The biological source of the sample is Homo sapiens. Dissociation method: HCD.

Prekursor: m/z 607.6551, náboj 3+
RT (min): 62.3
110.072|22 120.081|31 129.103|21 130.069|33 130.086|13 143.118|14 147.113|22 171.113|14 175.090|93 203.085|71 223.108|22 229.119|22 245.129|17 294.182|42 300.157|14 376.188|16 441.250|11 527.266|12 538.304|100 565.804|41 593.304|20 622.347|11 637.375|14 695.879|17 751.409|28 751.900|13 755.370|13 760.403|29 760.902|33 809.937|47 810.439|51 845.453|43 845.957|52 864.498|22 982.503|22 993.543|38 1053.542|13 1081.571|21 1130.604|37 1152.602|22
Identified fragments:
- y1, 147.113
- y2, 294.182
- y3, 441.250
- y4, 538.304
- y5, 637.375
- y6, 751.409
- y7, 864.498
- y8, 993.543
- y9, 1130.604
- y9²⁺, 565.804
- y10²⁺, 622.347
- y11²⁺, 695.879
- y12²⁺, 760.403
- y13²⁺, 809.937
- y14²⁺, 845.453
- b2, 203.085
- y1-H2O, 129.103
- y1-NH3, 130.086
- a2, 175.090
- int(AV-CO), 143.118
- int(AV), 171.113
- int(VE), 229.119
- int(PF), 245.129
- int(AVE), 300.157
- int(VEF), 376.188
- int(EFLH), 527.266
- imm. H, 110.072
- imm. F, 120.081
- y12²⁺ 13C, 760.902
- y13²⁺ 13C, 810.439
- y14²⁺ 13C, 845.957
Ranked matches:
#1 MAVEFLHELNVPFFK - 0.99
Modifications: none | Molecular formula: C88H129N19O21S | Theoretical neutral mass: 1819.9331 Da | Explained intensity: 85% | Bonds covered: 14 of 14 | Precursor neutral mass: 1819.943 Da